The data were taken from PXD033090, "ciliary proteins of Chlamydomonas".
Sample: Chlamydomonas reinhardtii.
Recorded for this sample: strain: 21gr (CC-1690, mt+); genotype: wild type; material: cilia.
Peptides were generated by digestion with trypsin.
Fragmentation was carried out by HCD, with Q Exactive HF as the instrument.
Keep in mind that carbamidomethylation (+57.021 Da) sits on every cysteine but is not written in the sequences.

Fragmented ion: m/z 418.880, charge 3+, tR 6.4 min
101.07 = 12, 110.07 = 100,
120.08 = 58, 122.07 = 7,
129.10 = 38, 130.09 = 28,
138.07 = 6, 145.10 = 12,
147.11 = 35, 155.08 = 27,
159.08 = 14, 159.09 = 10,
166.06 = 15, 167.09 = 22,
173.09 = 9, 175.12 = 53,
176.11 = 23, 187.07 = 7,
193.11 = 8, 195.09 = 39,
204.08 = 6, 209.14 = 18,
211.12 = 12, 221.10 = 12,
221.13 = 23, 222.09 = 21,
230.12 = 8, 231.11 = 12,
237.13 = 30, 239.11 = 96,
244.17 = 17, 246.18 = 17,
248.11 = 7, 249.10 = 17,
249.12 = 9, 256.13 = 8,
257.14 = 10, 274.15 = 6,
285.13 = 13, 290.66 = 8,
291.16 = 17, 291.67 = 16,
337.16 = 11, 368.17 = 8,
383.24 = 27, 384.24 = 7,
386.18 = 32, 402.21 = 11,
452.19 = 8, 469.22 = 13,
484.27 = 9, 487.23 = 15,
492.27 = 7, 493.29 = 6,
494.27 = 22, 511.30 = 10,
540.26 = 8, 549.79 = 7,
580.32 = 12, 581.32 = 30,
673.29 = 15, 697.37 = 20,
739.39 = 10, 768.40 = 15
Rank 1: THFTADAQHVK
Probability: 0.99
Molecular formula: C55H83N17O17
Monoisotopic mass: 1253.6153 Da
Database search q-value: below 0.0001
Protein match: Uncharacterized protein (CHLRE_12g495250v5, A0A2K3D212)
Position in protein: 190-200
Taxon: Chlamydomonas reinhardtii
Measured neutral mass: 1253.618 Da
Order not shown by the fragments: T1-H2
Fragment matches:
101.07 = 12 [imm. Q], 110.07 = 100 [imm. H],
120.08 = 58 [imm. F], 122.07 = 7 [?],
129.10 = 38 [y1-H2O], 130.09 = 28 [y1-NH3],
138.07 = 6 [?], 145.10 = 12 [int. TA-CO],
147.11 = 35 [y1], 155.08 = 27 [int. TA-H2O],
159.08 = 14 [int. AD-CO], 159.09 = 10 [?],
166.06 = 15 [?], 167.09 = 22 [?],
173.09 = 9 [int. TA], 175.12 = 53 [?],
176.11 = 23 [?], 187.07 = 7 [int. AD],
193.11 = 8 [?], 195.09 = 39 [?],
204.08 = 6 [?], 209.14 = 18 [int. HV-CO],
211.12 = 12 [a2], 221.10 = 12 [b2-H2O],
221.13 = 23 [int. FT-CO], 222.09 = 21 [?],
230.12 = 8 [?], 231.11 = 12 [int. FT-H2O],
237.13 = 30 [int. HV], 239.11 = 96 [b2],
244.17 = 17 [?], 246.18 = 17 [y2],
248.11 = 7 [?], 249.10 = 17 [?],
249.12 = 9 [int. FT], 256.13 = 8 [?],
257.14 = 10 [int. HF-CO], 274.15 = 6 [?],
285.13 = 13 [int. HF], 290.66 = 8 [?],
291.16 = 17 [?], 291.67 = 16 [y5++],
337.16 = 11 [int. AQH], 368.17 = 8 [b3-H2O],
383.24 = 27 [y3], 384.24 = 7 [?],
386.18 = 32 [b3], 402.21 = 11 [?],
452.19 = 8 [int. DAQH], 469.22 = 13 [b4-H2O],
484.27 = 9 [?], 487.23 = 15 [b4],
492.27 = 7 [?], 493.29 = 6 [y4-H2O],
494.27 = 22 [y4-NH3], 511.30 = 10 [y4],
540.26 = 8 [b5-H2O], 549.79 = 7 [?],
580.32 = 12 [?], 581.32 = 30 [?],
673.29 = 15 [b6], 697.37 = 20 [y6],
739.39 = 10 [?], 768.40 = 15 [y7]